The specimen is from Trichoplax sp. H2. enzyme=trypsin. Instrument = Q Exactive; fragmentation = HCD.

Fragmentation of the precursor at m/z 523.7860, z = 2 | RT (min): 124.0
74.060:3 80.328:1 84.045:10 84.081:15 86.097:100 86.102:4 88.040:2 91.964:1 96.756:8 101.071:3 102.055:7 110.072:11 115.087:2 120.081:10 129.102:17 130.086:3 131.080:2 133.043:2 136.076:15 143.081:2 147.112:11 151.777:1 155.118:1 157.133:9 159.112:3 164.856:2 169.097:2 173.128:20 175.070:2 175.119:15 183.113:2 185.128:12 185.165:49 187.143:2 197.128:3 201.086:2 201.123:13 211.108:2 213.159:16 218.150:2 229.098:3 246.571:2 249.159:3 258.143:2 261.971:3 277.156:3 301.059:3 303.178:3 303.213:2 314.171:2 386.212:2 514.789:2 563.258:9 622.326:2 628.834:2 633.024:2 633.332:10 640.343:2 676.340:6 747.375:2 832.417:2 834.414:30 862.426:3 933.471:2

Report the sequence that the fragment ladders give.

Precursor: m/z 523.7860; charge: 2+; neutral mass: 1045.557 Da.

y series read C-terminus first; origin at water plus a proton (19.018):
y1 175.119: +156.101 = R
y? 563.258: +388.139 = unidentified residues
y? 676.340: +113.082 = L/I
y? 747.375: +71.035 = A
y? 834.414: +87.039 = S
y? 933.471: +99.057 = V
Gap from the last y ion to MH+: 113.09 = L/I

So far the sequence reads LVSAL(388.139 Da)R, with masses in place of the unread parts. L = Leu or Ile.

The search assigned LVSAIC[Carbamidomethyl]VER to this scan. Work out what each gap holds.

- C[Carbamidomethyl]VE: calculated 388.142, observed 388.139
Calculated mass 1045.559 Da; observed 1045.557 Da.

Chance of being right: 99%
Marked peaks: 84.045: imm E-H2O | 86.097: imm L/I | 102.055: imm E | 133.043: imm C(cam) | 157.133: internal AI-CO | 175.119: y1 | 185.128: internal AI | 185.165: a2 | 213.159: b2 | 258.143: internal VSA | 514.789: p-H2O 2+ | 563.258: y4 | 676.340: y5 | 747.375: y6 | 834.414: y7 | 933.471: y8